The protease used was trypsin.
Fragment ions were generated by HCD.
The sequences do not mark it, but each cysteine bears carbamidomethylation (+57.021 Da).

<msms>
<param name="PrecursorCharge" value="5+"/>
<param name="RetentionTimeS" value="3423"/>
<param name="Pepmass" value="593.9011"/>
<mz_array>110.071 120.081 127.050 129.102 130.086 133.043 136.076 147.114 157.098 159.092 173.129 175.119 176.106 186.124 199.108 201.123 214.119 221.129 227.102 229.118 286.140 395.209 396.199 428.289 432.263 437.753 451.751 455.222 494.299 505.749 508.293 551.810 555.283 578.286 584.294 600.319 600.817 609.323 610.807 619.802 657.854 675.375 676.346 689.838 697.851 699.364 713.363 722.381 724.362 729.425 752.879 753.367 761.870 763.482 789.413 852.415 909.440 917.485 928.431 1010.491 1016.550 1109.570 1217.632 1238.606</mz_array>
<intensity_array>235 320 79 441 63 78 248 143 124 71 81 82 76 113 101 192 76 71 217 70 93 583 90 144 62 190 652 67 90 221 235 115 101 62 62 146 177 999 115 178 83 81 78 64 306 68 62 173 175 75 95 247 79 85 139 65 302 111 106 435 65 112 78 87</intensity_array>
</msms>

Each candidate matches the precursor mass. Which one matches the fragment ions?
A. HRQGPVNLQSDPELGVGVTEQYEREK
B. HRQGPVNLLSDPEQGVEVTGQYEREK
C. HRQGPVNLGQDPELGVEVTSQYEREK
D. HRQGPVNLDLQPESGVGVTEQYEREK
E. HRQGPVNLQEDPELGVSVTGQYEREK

Answer B: HRQGPVNLLSDPEQGVEVTGQYEREK.

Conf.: 0.99
Identified fragments:
147.114,y(1)
432.263,y(3)
724.362,y(5)
852.415,y(6)
909.440,y(7)
455.222,y(7)(2+)
1010.491,y(8)
505.749,y(8)(2+)
1109.570,y(9)
555.283,y(9)(2+)
1238.606,y(10)
619.802,y(10)(2+)
697.851,y(12)(2+)
761.870,y(13)(2+)
675.375,b(6)
789.413,b(7)
395.209,b(7)(2+)
451.751,b(8)(2+)
508.293,b(9)(2+)
551.810,b(10)(2+)
1217.632,b(11)
609.323,b(11)(2+)
657.854,b(12)(2+)
722.381,b(13)(2+)
129.102,y(1)-H2O
130.086,y(1)-NH3
610.807,y(10)-H2O(2+)
752.879,y(13)-H2O(2+)
753.367,y(13)-NH3(2+)
600.319,b(11)-H2O(2+)
600.817,b(11)-NH3(2+)
713.363,b(13)-H2O(2+)
157.098,int(GV)
173.129,int(LS-CO)
186.124,int(VN-CO)
199.108,int(PE-CO)
201.123,int(LS)
214.119,int(VN)
227.102,int(PE)
229.118,int(VE)
286.140,int(GVE)
110.071,imm. H
136.076,imm. Y